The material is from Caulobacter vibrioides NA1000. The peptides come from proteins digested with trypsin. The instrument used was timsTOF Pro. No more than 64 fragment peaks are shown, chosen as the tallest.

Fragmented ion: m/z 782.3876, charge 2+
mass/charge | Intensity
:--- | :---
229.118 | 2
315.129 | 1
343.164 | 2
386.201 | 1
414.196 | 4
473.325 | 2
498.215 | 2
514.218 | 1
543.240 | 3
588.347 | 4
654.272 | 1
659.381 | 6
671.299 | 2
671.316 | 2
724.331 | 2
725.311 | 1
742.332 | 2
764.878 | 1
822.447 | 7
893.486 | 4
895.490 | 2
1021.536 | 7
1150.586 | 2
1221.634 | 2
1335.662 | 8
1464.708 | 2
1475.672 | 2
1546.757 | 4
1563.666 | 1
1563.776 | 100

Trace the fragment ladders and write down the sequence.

The precursor appears at m/z 782.3876 with charge 2+; its neutral mass is 1562.761 Da.

Take water plus a proton (19.018) as the start and read the y series from the C-terminus:
y? 473.325: +454.307 = a gap (residues unknown)
y? 588.347: +115.022 = D
y? 659.381: +71.034 = A
y? 822.447: +163.066 = Y
y? 893.486: +71.039 = A
y? 1021.536: +128.050 = Q
y? 1150.586: +129.050 = E
y? 1221.634: +71.048 = A
y? 1335.662: +114.028 = N
y? 1464.708: +129.046 = E
MH+ minus the last y ion: 99.06 = V

b series, read from the N-terminus, starting from a proton (1.007):
b2 229.118: +228.111 = possibly D + L/I, or E + V, or M + P (order not shown)
b3 343.164: +114.046 = N
b4 414.196: +71.032 = A
b5 543.240: +129.044 = E
b6 671.299: +128.059 = Q
b7 742.332: +71.033 = A

From these steps alone: VENAEQAYAD<gap 454.307>.

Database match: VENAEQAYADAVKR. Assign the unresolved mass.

- AVKR: calculated 454.302, observed 454.307
Peptide mass: 1562.769 Da (calculated).

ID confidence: almost certain
Fragment assignments:
473.325  y4
588.347  y5
659.381  y6
822.447  y7
893.486  y8
1021.536  y9
1150.586  y10
1221.634  y11
1335.662  y12
1464.708  y13
229.118  b2
343.164  b3
414.196  b4
543.240  b5
671.299  b6
742.332  b7
654.272  b6-NH3
724.331  b7-H2O
725.311  b7-NH3
386.201  a4
1563.776  prec
315.129  internal ENA